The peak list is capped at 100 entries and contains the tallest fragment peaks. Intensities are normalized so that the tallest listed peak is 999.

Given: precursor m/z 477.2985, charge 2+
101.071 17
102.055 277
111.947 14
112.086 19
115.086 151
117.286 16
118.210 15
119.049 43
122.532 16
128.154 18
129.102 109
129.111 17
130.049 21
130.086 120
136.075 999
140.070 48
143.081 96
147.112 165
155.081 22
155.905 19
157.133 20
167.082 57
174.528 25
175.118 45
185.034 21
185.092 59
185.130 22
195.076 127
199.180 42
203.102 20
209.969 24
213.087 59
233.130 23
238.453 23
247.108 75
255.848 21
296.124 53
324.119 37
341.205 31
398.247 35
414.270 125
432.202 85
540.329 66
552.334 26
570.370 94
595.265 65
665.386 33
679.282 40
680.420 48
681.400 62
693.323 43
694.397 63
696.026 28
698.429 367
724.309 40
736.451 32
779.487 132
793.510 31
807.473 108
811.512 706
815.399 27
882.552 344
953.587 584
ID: AALQRPGIK
Conf.: confident
Bond coverage: 7 of 8; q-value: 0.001; Residues the ladder does not order: P6-G7
Fragment annotation:
* 811.512 = y7+
* 953.587 = parent+
* 698.429 = y6+
* 882.552 = y8+
* 147.112 = y1+
* 115.086 = a2+
* 414.270 = y4+
* 130.086 = y1-NH3+
* 129.102 = y1-H2O+
* 143.081 = b2+
* 570.370 = y5+
* 540.329 = b5+
* 694.397 = b7+
* 681.400 = y6-NH3+
* 398.247 = internal LQR
* 341.205 = y6-NH3++
* 185.130 = internal AL
* 155.081 = internal PG
* 157.133 = internal AL-CO
* 112.086 = immonium R-NH3
* 101.071 = immonium Q
* 129.111 = immonium R

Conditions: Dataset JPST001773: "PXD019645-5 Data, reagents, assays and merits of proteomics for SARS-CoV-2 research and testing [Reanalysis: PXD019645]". Enzymatic digestion was performed using trypsin. For these measurements the instrument was Orbitrap Fusion Lumos.